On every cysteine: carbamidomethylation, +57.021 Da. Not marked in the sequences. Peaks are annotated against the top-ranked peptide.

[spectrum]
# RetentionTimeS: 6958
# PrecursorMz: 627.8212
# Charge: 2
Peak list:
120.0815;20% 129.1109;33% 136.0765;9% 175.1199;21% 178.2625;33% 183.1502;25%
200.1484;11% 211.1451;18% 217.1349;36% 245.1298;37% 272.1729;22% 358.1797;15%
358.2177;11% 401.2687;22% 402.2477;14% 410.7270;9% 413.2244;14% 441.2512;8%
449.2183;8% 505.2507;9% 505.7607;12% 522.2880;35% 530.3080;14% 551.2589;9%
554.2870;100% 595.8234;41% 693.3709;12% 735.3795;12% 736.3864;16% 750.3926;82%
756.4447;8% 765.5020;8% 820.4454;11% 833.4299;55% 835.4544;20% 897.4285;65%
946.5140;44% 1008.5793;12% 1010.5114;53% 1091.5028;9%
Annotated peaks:
  175.1199 y1
  402.2477 y4
  530.3080 y5
  693.3709 y6
  750.3926 y7
  897.4285 y8
  449.2183 y8 2+
  1010.5114 y9
  505.7607 y9 2+
  554.2870 y10 2+
  245.1298 b2
  358.2177 b3
  505.2507 b4
  833.4299 y8-CH4SO
  946.5140 y9-CH4SO
  522.2880 y10-CH4SO 2+
  441.2512 b4-CH4SO
  217.1349 a2
  595.8234 parent-CH4SO 2+
  183.1502 internal-PL-CO
  211.1451 internal-PL
  358.1797 internal-PLM[Oxidation]
  120.0815 F immonium
  136.0765 Y immonium
Leading candidate: FPLM[Oxidation]GYQGGLR
How sure: almost certain, 99%
Formula: C57H87N15O15S
Monoisotopic mass: 1253.6227 Da
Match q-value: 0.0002
Residues whose order the peaks leave open: G8-L10

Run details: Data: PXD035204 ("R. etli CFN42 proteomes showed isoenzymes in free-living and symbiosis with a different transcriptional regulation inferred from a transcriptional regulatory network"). The sample derives from Rhizobium etli CFN 42. Sample conditions: strain: CFN42; material: bacteroids from root nodules; setting: symbiosis with Phaseolus vulgaris; time: 18 days post-inoculation. enzyme=trypsin. Recorded with HCD fragmentation (instrument: LTQ).